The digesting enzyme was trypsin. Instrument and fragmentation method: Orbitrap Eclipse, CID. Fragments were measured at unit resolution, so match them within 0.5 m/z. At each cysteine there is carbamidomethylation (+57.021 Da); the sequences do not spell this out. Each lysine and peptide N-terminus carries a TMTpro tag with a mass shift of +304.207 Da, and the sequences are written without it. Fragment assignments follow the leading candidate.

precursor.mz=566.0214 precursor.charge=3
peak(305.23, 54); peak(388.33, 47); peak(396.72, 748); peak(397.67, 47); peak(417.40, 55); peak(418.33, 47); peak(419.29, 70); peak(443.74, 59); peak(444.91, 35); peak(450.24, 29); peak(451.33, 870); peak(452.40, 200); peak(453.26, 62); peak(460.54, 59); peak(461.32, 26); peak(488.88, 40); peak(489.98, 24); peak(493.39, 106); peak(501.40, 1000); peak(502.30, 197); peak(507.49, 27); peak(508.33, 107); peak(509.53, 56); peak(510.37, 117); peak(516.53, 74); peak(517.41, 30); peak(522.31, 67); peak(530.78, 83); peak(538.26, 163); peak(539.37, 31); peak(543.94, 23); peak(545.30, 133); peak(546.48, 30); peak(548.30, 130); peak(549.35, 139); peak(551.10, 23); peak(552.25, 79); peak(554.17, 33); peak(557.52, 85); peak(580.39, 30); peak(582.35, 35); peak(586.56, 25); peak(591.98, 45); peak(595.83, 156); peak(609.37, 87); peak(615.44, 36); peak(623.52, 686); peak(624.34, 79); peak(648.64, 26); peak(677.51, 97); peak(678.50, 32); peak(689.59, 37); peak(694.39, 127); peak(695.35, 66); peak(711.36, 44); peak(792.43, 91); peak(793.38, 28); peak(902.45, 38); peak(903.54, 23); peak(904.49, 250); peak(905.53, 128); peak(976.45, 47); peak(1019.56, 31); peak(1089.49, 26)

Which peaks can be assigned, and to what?
y1 = 451.33, y1 isotope = 452.40, y6++ = 488.88, b7-H2O++ = 501.40, b7++ = 510.37, y7++ = 538.26, y8++ = 595.83, b9++ = 623.52, y3 = 677.51, y3 isotope = 678.50, b7 = 1019.56

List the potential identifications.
{"DSNVLSVIIK": "very high"}

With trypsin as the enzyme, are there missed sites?
Zero missed sites.

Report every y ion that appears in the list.
y1, y3, y6, y7 and y8.

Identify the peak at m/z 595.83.
At m/z 595.83 the ion is y8++, which denotes the last 8 residues (NVLSVIIK), charge 2+.